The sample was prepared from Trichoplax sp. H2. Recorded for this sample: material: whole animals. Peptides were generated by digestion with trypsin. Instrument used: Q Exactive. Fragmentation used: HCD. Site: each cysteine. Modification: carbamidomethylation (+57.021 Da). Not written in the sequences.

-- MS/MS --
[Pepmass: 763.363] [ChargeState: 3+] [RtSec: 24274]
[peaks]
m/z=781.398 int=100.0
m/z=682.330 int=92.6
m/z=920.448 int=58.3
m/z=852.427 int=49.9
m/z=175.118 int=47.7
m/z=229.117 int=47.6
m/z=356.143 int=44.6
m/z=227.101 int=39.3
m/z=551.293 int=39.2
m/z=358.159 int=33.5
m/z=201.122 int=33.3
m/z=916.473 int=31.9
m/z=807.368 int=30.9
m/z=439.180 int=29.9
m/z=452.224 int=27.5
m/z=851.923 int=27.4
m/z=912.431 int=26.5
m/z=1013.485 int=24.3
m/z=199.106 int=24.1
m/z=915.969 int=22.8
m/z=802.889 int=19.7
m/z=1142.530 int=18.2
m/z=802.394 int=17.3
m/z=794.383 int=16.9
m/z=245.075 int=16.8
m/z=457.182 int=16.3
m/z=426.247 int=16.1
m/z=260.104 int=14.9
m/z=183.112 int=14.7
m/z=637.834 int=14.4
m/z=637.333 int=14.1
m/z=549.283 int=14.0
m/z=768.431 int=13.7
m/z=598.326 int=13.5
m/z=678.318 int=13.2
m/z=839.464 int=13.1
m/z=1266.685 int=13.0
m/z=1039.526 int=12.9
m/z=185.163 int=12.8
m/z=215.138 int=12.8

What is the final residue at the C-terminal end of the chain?
That is arginine (R).

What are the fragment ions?
175.12 [y1+ +R]; 452.22 [y3+ +NY]; 551.29 [y4+ +V]; 682.33 [y5+ +M]; 781.40 [y6+ +V]; 912.43 [y7+ +M]; 1013.49 [y8+ +T]; 1142.53 [y9+ +E]; 549.28 [b4+]; 678.32 [b5+ +E]; 807.37 [b6+ +E]; 920.45 [b7+ +I]; 199.11 [int. PE-CO]; 227.10 [int. PE]; 356.14 [int. PEE]

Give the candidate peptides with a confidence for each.
  KCFIEEIPEETMVMVNYR (very strong, 99%)

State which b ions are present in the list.
b4, b5, b6 and b7.

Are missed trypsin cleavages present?
The missed-cleavage count is 1, with no cut after K1.